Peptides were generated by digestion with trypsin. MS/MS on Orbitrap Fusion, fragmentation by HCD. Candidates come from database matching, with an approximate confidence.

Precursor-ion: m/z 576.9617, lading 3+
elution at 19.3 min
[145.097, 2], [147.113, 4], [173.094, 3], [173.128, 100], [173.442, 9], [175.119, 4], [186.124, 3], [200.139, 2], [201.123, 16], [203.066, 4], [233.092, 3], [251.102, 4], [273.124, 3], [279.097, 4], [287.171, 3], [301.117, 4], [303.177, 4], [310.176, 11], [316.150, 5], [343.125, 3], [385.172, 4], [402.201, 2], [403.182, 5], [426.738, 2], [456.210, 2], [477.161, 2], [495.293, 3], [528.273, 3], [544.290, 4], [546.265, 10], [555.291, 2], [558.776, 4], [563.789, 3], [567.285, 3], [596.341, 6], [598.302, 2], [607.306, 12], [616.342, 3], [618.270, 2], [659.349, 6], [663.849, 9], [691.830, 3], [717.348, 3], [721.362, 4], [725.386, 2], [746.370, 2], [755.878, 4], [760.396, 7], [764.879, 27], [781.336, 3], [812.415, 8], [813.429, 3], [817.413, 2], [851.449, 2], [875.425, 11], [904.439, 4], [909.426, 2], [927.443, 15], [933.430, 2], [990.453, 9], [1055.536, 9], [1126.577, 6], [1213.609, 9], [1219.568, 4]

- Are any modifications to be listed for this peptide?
  No reportable modification.

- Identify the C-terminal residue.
  Lysine (K).

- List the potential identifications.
  SISDISAKDSETGKYK [0.99]

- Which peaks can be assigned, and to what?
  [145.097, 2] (unassigned), [147.113, 4] (y1), [173.094, 3] (unassigned), [173.128, 100] (a2), [173.442, 9] (unassigned), [175.119, 4] (unassigned), [186.124, 3] (int. GK), [200.139, 2] (int. AK), [201.123, 16] (b2), [203.066, 4] (int. SD), [233.092, 3] (unassigned), [251.102, 4] (unassigned), [273.124, 3] (unassigned), [279.097, 4] (unassigned), [287.171, 3] (int. SAK), [301.117, 4] (unassigned), [303.177, 4] (unassigned), [310.176, 11] (y2), [316.150, 5] (int. ISD), [343.125, 3] (unassigned), [385.172, 4] (b4-H2O), [402.201, 2] (int. SAKD), [403.182, 5] (b4), [426.738, 2] (unassigned), [456.210, 2] (unassigned), [477.161, 2] (unassigned), [495.293, 3] (y4), [528.273, 3] (y9^2), [544.290, 4] (unassigned), [546.265, 10] (unassigned), [555.291, 2] (unassigned), [558.776, 4] (unassigned), [563.789, 3] (y10^2), [567.285, 3] (unassigned), [596.341, 6] (y5), [598.302, 2] (y11-H2O^2), [607.306, 12] (y11^2), [616.342, 3] (unassigned), [618.270, 2] (unassigned), [659.349, 6] (unassigned), [663.849, 9] (y12^2), [691.830, 3] (unassigned), [717.348, 3] (unassigned), [721.362, 4] (y13^2), [725.386, 2] (y6), [746.370, 2] (unassigned), [755.878, 4] (y14-H2O^2), [760.396, 7] (unassigned), [764.879, 27] (y14^2), [781.336, 3] (unassigned), [812.415, 8] (y7), [813.429, 3] (unassigned), [817.413, 2] (unassigned), [851.449, 2] (unassigned), [875.425, 11] (unassigned), [904.439, 4] (unassigned), [909.426, 2] (y8-H2O), [927.443, 15] (y8), [933.430, 2] (unassigned), [990.453, 9] (unassigned), [1055.536, 9] (y9), [1126.577, 6] (y10), [1213.609, 9] (y11), [1219.568, 4] (unassigned)